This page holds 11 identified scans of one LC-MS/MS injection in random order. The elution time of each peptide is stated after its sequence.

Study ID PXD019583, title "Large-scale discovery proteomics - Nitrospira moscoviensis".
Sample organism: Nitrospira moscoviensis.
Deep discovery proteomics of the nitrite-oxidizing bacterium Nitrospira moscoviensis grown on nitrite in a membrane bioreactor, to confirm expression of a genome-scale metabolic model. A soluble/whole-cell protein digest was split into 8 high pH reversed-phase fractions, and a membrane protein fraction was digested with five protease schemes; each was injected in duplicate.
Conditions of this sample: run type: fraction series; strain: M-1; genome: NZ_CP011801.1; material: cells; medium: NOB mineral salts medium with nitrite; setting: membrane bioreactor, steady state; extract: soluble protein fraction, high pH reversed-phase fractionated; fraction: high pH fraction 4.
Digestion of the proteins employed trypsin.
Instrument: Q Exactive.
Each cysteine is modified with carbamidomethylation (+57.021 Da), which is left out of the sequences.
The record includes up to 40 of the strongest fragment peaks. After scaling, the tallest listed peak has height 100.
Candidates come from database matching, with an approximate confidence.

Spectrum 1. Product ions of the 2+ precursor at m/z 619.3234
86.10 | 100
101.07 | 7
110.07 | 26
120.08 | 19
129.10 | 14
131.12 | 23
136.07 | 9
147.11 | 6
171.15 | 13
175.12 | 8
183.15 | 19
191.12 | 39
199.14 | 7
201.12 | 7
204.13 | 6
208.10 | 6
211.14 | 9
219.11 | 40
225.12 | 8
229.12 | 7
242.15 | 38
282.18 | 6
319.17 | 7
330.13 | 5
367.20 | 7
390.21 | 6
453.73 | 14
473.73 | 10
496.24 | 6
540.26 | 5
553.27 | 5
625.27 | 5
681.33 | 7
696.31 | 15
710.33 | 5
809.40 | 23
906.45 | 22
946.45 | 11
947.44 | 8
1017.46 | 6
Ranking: {"AFIPLAEEYGK": "99%"}
Labelled peaks: immonium L/I at 86.10, immonium F at 120.08, y1-H2O at 129.10, immonium Y at 136.07, y1 at 147.11, IP-CO internal at 183.15, a2 at 191.12, y2 at 204.13, IP internal at 211.14, b2 at 219.11, PLA internal at 282.18, AEE internal at 330.13, y3 at 367.20, y8 2+ at 453.73, y4 at 496.24, PLAEE internal at 540.26, y5 at 625.27, y6 at 696.31, y7 at 809.40, y8 at 906.45
Retention time: 62.1 min

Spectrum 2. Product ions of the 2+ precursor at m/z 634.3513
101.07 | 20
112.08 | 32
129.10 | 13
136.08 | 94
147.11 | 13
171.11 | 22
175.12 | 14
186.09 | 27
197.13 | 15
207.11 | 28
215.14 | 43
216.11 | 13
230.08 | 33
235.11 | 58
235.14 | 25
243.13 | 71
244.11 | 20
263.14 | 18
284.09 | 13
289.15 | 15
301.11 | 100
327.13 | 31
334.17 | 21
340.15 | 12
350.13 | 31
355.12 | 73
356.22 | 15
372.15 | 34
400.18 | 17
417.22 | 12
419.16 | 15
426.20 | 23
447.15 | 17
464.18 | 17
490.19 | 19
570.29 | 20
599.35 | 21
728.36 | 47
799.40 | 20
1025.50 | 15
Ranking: {"LEILAPVDNAGR": "99%"}
Labelled peaks: y1 at 175.12, a2 at 215.14, b2 at 243.13, b3 at 356.22, y4 at 417.22, y7 at 728.36, y8 at 799.40
Retention time: 54.3 min

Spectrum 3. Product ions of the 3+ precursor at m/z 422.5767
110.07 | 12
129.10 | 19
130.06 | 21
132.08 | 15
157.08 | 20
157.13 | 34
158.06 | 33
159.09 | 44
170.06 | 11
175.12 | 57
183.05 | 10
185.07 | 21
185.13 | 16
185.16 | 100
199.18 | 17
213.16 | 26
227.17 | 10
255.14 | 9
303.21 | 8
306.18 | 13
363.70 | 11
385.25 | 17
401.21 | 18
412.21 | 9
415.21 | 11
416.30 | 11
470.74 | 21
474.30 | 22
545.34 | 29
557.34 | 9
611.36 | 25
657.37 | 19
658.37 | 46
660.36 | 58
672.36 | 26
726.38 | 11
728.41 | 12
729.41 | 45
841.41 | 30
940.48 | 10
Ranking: {"VLLVDDHTVVR": "99%"}
Labelled peaks: immonium H at 110.07, y1 at 175.12, a2 at 185.16, b2 at 213.16, y5 2+ at 306.18, y6 2+ at 363.70, y7-H2O 2+ at 412.21, y8 2+ at 470.74, y4 at 474.30, y5 at 611.36, y6 at 726.38, y7 at 841.41, y8 at 940.48
Retention time: 41.0 min

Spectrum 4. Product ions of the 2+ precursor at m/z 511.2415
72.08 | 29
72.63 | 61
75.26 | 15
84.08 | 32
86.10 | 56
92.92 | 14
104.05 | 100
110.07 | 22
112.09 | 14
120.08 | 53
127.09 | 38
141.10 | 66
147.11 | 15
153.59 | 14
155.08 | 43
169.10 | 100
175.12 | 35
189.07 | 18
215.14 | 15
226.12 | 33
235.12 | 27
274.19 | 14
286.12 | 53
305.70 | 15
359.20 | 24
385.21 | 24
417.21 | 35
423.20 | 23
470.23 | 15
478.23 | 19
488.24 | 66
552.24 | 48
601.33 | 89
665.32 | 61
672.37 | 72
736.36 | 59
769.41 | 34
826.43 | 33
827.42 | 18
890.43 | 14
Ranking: {"MGPALETM[+15.9949]R": "99%"}
Labelled peaks: immonium L/I at 86.10, immonium M at 104.05, immonium R-NH3 at 112.09, y1 at 175.12, b2 at 189.07, GPA internal at 226.12, b3 at 286.12, y3-CH4SO at 359.20, y7-CH4SO 2+ at 385.21, y7 2+ at 417.21, y3 at 423.20, b5 at 470.23, y4-CH4SO at 488.24, y4 at 552.24, y5-CH4SO at 601.33, y5 at 665.32, y6-CH4SO at 672.37, y6 at 736.36, y8 at 890.43
Retention time: 26.1 min

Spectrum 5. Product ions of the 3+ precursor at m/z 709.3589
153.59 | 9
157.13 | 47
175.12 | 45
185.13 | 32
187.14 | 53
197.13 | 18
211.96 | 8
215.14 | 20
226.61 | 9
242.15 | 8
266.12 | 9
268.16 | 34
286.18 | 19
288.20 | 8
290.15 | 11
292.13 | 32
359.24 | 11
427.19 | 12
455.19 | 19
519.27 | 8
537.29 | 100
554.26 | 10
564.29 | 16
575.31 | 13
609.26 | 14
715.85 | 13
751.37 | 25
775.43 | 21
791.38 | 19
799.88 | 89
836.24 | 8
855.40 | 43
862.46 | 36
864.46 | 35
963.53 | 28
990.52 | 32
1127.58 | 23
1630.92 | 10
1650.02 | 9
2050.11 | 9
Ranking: {"ALTIEPASSEHQSSLSEAIR": "99%"}
Labelled peaks: a2 at 157.13, y1 at 175.12, b2 at 185.13, LT-CO internal at 187.14, LT-H2O internal at 197.13, LT internal at 215.14, HQ internal at 266.12, b3-H2O at 268.16, b3 at 286.18, y2 at 288.20, y3 at 359.24, y10 2+ at 564.29, y5 at 575.31, PASSEH internal at 609.26, y13 2+ at 715.85, y14 2+ at 751.37, y7 at 775.43, y15-NH3 2+ at 791.38, y15 2+ at 799.88, y16-H2O 2+ at 855.40, y8 at 862.46, y9 at 990.52, y10 at 1127.58
Retention time: 51.3 min

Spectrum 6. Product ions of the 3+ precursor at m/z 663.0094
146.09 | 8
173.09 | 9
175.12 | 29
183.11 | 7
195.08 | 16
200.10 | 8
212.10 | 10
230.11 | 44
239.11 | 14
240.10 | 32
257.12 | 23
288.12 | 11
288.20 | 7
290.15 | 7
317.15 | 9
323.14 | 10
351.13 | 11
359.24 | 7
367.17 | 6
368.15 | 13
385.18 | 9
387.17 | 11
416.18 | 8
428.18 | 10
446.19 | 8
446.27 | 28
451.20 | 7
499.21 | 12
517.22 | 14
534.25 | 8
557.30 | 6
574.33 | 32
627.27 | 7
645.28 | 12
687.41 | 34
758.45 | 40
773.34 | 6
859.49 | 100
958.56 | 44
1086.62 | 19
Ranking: {"TQSEAQQQQVTALQSALR": "99%"}
Labelled peaks: TA internal at 173.09, y1 at 175.12, AQ internal at 200.10, b2-H2O at 212.10, b2 at 230.11, QQ internal at 257.12, SEA internal at 288.12, y2 at 288.20, b3 at 317.15, y3 at 359.24, QQQ internal at 385.18, QSEA internal at 416.18, b4-H2O at 428.18, b4 at 446.19, y4 at 446.27, b5-H2O at 499.21, b5 at 517.22, y5-NH3 at 557.30, y5 at 574.33, b6-H2O at 627.27, b6 at 645.28, y6 at 687.41, y7 at 758.45, b7 at 773.34, y8 at 859.49, y9 at 958.56, y10 at 1086.62
Retention time: 55.8 min

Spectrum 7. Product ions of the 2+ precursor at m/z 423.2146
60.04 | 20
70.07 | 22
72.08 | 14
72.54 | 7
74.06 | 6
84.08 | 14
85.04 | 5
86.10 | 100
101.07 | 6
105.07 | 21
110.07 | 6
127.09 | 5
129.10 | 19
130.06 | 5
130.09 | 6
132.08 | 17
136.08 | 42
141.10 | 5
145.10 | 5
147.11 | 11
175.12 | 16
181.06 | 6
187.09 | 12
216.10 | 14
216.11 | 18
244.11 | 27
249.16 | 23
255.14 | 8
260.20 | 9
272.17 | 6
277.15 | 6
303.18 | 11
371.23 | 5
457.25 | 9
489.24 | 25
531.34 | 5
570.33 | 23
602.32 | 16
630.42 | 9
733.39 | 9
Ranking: {"GWIGEQR": "95%"}
Labelled peaks: immonium L/I at 86.10, immonium Q at 101.07, y1 at 175.12, a2 at 216.11, b2 at 244.11, y2 at 303.18, y4 at 489.24, y5 at 602.32
Retention time: 25.7 min

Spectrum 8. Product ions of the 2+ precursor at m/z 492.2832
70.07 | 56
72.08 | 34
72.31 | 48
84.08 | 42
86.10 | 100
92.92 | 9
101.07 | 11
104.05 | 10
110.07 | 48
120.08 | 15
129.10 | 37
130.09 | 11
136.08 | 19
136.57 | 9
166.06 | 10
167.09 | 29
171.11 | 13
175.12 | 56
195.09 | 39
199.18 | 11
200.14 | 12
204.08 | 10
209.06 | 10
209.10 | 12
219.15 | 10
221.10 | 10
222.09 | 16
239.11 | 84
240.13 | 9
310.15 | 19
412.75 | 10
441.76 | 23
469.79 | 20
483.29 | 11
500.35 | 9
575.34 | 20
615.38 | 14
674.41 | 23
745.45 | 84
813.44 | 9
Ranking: {"THAVSLSLR": "99%"}
Labelled peaks: immonium V at 72.08, immonium L/I at 86.10, immonium H at 110.07, AV internal at 171.11, y1 at 175.12, HA internal at 209.10, b2-H2O at 221.10, b2 at 239.11, b3 at 310.15, y8 2+ at 441.76, y5 at 575.34, y6 at 674.41, y7 at 745.45
Retention time: 24.1 min

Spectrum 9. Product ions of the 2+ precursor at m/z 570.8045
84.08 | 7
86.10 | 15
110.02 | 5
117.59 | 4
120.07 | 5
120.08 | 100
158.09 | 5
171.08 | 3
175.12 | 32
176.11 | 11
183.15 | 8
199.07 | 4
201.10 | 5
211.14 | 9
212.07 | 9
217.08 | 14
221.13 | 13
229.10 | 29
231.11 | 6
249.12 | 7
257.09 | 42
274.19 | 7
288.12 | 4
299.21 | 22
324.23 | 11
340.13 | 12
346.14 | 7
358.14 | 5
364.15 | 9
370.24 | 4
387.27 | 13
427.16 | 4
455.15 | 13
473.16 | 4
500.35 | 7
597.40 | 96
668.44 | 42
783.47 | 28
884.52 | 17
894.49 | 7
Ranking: {"NNEDIPALVR": "99%"}
Labelled peaks: immonium L/I at 86.10, y1-NH3 at 158.09, y1 at 175.12, y2 at 274.19, b3-H2O at 340.13, b3 at 358.14, y3-NH3 at 370.24, y3 at 387.27, b4-H2O at 455.15, b4 at 473.16, y6 at 668.44, y7 at 783.47
Retention time: 85.4 min

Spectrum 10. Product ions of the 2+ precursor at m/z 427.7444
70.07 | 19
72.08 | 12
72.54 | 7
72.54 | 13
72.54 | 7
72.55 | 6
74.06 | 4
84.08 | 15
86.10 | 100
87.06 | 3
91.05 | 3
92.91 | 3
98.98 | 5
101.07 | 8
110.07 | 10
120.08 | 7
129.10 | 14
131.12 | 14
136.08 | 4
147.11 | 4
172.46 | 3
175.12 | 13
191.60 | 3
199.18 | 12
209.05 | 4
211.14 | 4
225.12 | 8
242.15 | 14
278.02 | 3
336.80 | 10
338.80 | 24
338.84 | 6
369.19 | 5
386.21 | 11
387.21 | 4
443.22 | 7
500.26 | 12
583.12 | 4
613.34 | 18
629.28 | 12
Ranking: {"LQINPGGR": "98%"}
Labelled peaks: immonium P at 70.07, immonium L/I at 86.10, immonium N at 87.06, immonium Q at 101.07, y1 at 175.12, b2-NH3 at 225.12, b2 at 242.15, y4-NH3 at 369.19, y4 at 386.21, y5 at 500.26, y6 at 613.34
Retention time: 21.2 min

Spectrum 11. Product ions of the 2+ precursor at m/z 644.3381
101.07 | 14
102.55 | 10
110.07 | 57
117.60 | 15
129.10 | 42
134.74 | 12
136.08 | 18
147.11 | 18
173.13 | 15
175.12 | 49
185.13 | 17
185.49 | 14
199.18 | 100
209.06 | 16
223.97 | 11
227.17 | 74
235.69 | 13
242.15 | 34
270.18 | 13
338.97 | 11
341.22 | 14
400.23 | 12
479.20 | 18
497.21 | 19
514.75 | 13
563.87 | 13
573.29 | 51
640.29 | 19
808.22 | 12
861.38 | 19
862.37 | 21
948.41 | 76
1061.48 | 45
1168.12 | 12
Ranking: {"LLISCQPETAR": "99%"}
Labelled peaks: immonium Q at 101.07, y1 at 175.12, a2 at 199.18, b2 at 227.17, y5 at 573.29, y7 at 861.38, y8 at 948.41, y9 at 1061.48
Retention time: 38.3 min